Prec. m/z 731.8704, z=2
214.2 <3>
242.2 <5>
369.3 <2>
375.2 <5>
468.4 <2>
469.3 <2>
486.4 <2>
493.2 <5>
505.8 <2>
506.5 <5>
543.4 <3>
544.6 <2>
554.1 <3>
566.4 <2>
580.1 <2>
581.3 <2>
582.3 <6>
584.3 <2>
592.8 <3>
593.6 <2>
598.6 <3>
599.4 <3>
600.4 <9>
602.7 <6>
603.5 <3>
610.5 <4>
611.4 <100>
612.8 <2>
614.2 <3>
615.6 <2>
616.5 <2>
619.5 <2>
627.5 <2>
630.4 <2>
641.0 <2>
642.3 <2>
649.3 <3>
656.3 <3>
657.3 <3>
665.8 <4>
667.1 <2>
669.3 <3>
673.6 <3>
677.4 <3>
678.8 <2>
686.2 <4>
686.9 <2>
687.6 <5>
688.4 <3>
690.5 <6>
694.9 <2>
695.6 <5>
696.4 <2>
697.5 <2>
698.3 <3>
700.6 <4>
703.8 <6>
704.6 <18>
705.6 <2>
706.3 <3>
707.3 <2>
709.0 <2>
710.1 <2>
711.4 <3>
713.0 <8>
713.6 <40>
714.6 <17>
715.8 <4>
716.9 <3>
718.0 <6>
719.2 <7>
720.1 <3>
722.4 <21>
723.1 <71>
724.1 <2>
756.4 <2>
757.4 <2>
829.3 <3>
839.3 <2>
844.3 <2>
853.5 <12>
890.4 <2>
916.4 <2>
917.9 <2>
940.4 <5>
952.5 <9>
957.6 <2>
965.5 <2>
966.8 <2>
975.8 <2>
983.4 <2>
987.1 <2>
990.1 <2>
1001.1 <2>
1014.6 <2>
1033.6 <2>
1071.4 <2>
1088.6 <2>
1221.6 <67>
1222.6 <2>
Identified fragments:
- y4, 375.2
- y6, 619.5
- y7, 690.5
- y8, 853.5
- y9, 952.5
- y12, 1221.6
- y12 2+, 611.4
- b2, 242.2
- b6, 610.5
- b9, 957.6
- b10, 1088.6
- b5-H2O, 493.2
- b7-NH3, 756.4
- a2, 214.2
- a6, 582.3
- parent-H2O 2+, 723.1
- y12 13C, 1222.6
Proposed sequence: QIPGDVYALMGNGK
Probability correct: 0.99
Modifications: none | Bond coverage: 7 of 13 | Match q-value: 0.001 | Precursor neutral mass: 1461.726 Da | Stretches of unproven order: Q1-I2, P3-D5, G11-K14

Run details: Material from Bacteroides thetaiotaomicron was analysed. Bacteroides thetaiotaomicron strain 3731 was grown on seaweed-derived carrageenan or galactose as the sole carbon source, in triplicate. Soluble, secreted and membrane proteomes were enriched and analysed by LC-MS/MS to find proteins used in seaweed polysaccharide degradation. Sample details: strain: 3731. Digested with trypsin. The mass spectrometer used for acquisition was LTQ Orbitrap Classic. Fragments were measured at unit resolution, so match them within 0.5 m/z.